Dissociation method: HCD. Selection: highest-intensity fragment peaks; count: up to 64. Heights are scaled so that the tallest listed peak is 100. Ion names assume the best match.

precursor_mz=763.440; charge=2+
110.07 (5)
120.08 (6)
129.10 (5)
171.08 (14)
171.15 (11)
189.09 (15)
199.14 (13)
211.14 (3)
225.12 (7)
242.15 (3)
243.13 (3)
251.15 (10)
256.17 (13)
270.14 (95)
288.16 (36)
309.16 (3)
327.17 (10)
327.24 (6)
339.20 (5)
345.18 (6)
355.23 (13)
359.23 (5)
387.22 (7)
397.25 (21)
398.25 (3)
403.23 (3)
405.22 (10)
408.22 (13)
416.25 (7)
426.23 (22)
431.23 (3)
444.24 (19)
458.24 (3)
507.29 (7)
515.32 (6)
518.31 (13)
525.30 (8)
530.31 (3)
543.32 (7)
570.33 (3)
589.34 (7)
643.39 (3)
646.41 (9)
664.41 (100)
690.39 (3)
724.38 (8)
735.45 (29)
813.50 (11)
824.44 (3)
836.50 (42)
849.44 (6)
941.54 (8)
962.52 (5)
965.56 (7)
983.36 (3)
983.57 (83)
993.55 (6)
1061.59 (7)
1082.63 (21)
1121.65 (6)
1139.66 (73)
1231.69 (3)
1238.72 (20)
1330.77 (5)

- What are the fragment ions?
  397.25 y3 +HLK; 664.41 y6 +PGL; 735.45 y7 +A; 836.50 y8 +T; 983.57 y9 +F; 1082.63 y10 +V; 1139.66 y11 +G; 570.33 y11++; 1238.72 y12 +V; 189.09 b2 +ST; 288.16 b3 +V; 387.22 b4 +V; 444.24 b5 +G; 543.32 b6 +V; 129.10 y1-H2O; 965.56 y9-H2O; 1121.65 y11-H2O; 171.08 b2-H2O; 270.14 b3-H2O; 426.23 b5-H2O; 525.30 b6-H2O; 359.23 a4; 416.25 a5; 515.32 a6; 171.15 int VV-CO; 199.14 int VV; 251.15 int LH; 256.17 int VVG; 327.17 int TAPG; 339.20 int APGL; 355.23 int VVGV; 403.23 int VGVF; 518.31 int PGLHL; 110.07 imm(H); 120.08 imm(F)

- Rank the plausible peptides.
  STVVGVFTAPGLHLK
Probability correct: 99%